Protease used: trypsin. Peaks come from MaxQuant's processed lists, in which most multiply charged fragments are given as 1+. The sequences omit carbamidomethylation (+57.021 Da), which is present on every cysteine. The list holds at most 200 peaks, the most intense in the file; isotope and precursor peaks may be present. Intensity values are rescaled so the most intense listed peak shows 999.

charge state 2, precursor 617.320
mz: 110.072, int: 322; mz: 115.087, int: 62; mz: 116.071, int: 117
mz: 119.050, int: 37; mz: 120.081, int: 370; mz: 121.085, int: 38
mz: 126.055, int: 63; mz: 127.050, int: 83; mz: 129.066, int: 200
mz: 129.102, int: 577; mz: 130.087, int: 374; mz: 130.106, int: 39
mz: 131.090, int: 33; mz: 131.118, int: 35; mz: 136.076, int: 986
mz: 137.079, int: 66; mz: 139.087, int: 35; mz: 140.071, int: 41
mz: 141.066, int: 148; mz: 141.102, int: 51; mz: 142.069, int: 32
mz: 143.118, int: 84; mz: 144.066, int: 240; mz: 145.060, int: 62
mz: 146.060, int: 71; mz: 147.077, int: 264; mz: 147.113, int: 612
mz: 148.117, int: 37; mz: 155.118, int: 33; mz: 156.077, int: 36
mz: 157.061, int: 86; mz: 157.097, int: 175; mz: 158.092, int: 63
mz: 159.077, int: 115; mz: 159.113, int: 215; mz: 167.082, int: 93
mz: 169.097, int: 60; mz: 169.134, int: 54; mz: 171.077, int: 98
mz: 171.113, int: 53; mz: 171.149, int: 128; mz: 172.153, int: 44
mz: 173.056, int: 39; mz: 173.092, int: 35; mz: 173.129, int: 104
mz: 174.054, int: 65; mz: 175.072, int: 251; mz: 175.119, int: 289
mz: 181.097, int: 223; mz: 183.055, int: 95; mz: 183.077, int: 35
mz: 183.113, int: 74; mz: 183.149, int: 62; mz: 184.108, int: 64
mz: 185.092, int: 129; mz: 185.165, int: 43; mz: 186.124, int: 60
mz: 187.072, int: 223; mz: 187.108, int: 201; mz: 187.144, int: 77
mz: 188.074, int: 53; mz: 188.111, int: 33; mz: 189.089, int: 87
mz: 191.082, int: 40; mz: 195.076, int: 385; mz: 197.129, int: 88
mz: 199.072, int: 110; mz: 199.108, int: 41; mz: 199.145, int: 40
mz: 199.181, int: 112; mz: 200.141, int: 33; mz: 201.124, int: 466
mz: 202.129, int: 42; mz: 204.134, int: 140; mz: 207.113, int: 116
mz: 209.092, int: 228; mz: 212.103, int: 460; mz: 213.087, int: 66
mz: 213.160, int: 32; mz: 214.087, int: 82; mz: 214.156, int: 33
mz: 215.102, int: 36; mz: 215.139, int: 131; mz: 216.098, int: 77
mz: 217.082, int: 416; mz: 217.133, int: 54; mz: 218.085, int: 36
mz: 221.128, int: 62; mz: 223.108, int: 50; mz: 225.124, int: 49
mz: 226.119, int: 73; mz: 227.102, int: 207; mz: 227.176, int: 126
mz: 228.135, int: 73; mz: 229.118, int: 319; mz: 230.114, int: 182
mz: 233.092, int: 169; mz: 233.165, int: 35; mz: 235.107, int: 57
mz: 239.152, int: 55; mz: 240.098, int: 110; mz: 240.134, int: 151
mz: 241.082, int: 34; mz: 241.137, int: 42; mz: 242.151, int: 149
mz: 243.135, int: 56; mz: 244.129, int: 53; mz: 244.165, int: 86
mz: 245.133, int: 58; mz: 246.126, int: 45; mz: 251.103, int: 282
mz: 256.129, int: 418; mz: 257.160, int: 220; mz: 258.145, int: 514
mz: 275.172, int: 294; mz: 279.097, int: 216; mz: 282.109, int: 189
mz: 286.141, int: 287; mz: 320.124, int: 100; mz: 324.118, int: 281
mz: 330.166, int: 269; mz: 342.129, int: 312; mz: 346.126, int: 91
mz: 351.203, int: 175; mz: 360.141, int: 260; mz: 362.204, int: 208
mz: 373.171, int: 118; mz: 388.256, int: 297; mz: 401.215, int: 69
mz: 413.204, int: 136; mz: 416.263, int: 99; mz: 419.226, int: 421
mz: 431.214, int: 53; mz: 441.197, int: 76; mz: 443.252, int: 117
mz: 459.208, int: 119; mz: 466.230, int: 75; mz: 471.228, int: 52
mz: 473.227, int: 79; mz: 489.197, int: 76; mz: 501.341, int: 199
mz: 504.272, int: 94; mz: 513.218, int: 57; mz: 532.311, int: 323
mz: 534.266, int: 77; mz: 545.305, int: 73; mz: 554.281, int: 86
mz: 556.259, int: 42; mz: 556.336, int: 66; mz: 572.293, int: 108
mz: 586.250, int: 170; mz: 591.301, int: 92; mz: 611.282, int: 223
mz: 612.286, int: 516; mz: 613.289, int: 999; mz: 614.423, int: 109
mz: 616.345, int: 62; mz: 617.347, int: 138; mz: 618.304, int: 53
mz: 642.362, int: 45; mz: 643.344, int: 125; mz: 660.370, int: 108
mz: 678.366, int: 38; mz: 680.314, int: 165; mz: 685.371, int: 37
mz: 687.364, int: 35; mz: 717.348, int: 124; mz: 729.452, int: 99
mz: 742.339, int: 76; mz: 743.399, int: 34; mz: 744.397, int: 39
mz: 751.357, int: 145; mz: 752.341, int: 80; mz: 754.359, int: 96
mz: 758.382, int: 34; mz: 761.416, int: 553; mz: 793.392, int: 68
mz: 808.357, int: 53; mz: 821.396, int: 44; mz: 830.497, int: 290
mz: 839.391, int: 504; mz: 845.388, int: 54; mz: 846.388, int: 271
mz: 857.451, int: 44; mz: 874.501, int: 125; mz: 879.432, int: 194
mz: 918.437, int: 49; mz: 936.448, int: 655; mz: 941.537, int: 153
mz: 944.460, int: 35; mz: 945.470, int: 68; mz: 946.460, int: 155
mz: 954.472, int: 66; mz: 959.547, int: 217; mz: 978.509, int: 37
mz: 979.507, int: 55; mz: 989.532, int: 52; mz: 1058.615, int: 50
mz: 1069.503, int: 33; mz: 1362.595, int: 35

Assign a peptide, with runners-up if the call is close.
(+42.01)-TTDITQIGSQK, probability 0.99

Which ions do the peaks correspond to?
a1 at 116.071 | y1-H2O at 129.102 | y1-NH3 at 130.087 | y1-H2O 13C at 130.106 | y1-NH3 13C at 131.090 | b1 at 144.066 | y1 at 147.113 | y1 13C at 148.117 | b2-H2O at 227.102 | y2-H2O at 257.160 | y2-NH3 at 258.145 | y2 at 275.172 | internal-TDI at 330.166 | b3-H2O at 342.129 | b3 at 360.141 | y3 at 362.204 | y4-H2O at 401.215 | y4 at 419.226 | internal-TDIT at 431.214 | b4 at 473.227 | y5 at 532.311 | b5-H2O at 556.259 | y6-H2O at 642.362 | y6-NH3 at 643.344 | y6 at 660.370 | y7-H2O at 743.399 | y7-NH3 at 744.397 | y7 at 761.416 | y8 at 874.501 | y9 at 989.532

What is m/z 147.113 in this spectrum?
Assignment for m/z 147.113: y1, i.e. the last residue (K), charge 1+.

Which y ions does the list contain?
y1, y2, y3, y4, y5, y6, y7, y8 and y9.